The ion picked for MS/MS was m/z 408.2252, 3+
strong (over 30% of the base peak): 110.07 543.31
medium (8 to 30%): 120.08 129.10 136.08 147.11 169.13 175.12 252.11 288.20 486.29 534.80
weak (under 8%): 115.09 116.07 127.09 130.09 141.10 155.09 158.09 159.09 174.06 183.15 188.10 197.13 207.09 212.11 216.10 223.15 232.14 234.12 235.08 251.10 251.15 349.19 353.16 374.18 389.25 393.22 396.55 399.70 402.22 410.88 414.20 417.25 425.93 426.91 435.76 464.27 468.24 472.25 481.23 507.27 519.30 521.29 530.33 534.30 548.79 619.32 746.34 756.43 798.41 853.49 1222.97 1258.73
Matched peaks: 175.12 is y1; 288.20 is y2; 417.25 is y3; 530.33 is y4; 435.76 is y7(2+); 486.29 is y8(2+); 543.31 is y9(2+); 252.11 is b2; 353.16 is b3; 468.24 is b8(2+); 158.09 is y1-17; 756.43 is y6-17; 853.49 is y7-17; 534.30 is y9-18(2+); 534.80 is y9-17(2+); 235.08 is b2-17; 402.22 is prec-18(3+); 188.10 is internal NT-28; 216.10 is internal NT; 110.07 is imm H
Peptide matches:
1) HNTPSRLELR (prob. 0.99)
Bond coverage: 7 of 9 | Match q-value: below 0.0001 | Neutral mass: 1221.654 Da

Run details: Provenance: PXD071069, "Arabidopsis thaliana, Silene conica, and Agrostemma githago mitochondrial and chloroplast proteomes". Recorded for this sample: organism: Arabidopsis thaliana; strain: Col-0; material: purified chloroplasts from rosette leaves; time: about 9 weeks after sowing; medium: potting mix, short day (10 h light); extract: PreOmics iST lysis, S-trap tryptic digest. For digestion, trypsin was used. Fragmentation was carried out by HCD, with Q Exactive HF as the instrument.